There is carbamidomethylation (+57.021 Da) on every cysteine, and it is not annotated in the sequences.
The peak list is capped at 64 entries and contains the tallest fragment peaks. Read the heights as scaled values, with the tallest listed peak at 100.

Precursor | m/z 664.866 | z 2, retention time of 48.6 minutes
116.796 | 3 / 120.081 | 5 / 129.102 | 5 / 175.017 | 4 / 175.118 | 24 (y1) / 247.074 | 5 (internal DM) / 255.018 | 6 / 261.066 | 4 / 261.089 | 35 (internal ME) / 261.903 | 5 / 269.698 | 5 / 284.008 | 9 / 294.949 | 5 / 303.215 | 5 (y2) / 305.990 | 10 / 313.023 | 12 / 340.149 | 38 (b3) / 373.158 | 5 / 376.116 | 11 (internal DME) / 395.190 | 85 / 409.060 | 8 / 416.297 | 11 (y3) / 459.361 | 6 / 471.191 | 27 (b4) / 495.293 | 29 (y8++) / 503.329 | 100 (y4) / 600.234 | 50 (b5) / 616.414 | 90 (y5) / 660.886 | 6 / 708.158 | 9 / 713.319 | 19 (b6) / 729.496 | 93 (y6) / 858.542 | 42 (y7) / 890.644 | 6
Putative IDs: {"[Gln->pyro-Glu]-QLDMELISLKR": "99%"}
PTMs: cyclisation to pyroglutamate on the N-terminus; Chemical formula: C58H101N15O18S; Calculated monoisotopic mass: 1327.7170 Da; Bond coverage: 8 of 10; Observed mass: 1327.717 Da; Order not fixed by the main ion series: Q1-D3

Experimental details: The biological source of the sample is Homo sapiens. Cleavage enzyme: trypsin. MS/MS fragmentation: HCD.